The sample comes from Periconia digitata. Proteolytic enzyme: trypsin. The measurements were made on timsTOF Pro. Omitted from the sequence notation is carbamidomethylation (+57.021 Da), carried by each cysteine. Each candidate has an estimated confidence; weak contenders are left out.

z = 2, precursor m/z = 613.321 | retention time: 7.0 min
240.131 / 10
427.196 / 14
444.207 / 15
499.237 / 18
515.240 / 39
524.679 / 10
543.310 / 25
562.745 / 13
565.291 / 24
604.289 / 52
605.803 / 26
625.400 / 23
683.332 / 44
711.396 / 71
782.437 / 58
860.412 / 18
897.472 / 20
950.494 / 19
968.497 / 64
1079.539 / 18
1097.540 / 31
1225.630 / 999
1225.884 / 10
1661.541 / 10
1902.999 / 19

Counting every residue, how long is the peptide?
It contains 12 residues.

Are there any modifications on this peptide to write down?
No modification to report.

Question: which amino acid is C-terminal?
K (lysine).

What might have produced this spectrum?
1. KEADAPAPAVEK	99%

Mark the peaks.
m/z 543.31: y5
m/z 711.40: y7
m/z 782.44: y8
m/z 897.47: y9
m/z 968.50: y10
m/z 1097.54: y11
m/z 444.21: b4
m/z 515.24: b5
m/z 683.33: b7
m/z 950.49: b10
m/z 1079.54: b11
m/z 240.13: b2-H2O
m/z 1225.63: precursor
m/z 565.29: internal PAPAVE

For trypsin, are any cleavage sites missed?
1, after K1.